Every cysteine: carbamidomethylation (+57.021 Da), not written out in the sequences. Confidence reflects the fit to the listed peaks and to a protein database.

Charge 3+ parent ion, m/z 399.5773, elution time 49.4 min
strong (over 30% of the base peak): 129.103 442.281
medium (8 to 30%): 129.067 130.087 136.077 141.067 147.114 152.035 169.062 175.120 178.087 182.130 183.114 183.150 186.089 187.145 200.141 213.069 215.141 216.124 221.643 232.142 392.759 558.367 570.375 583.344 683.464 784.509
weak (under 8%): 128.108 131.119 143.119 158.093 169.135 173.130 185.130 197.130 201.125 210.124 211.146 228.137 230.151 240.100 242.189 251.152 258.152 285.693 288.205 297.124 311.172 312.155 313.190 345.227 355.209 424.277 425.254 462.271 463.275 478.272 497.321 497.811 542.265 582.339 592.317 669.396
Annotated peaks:
m/z 175.120: y1
m/z 232.142: y2
m/z 345.227: y3
m/z 442.281: y4
m/z 221.643: y4(2+)
m/z 570.375: y5
m/z 285.693: y5(2+)
m/z 683.464: y6
m/z 784.509: y7
m/z 392.759: y7(2+)
m/z 186.089: b2
m/z 425.254: y4-NH3
m/z 497.321: y9-H2O(2+)
m/z 497.811: y9-NH3(2+)
m/z 169.062: b2-NH3
m/z 297.124: b3-NH3
m/z 158.093: a2
Best hit: GQQVTLKPIGR [99%]
Precursor error: +5.3 ppm
Backbone bonds with an ion: 8 of 10
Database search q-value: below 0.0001
Protein: TNase-like domain-containing protein (101741756, A0A8R1WKQ1)
Organism: Bombyx mori
Measured neutral mass: 1195.710 Da
Residues whose order the peaks leave open: G1-Q2, Q3-V4

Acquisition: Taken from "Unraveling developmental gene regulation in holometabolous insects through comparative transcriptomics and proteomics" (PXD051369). Taxon: Bombyx mori. Experimental condition: material: whole animal; time: egg, freshly laid (white); stage: egg. Proteins were subjected to digestion with trypsin. MS2 spectra: HCD, acquired on Orbitrap Exploris 480.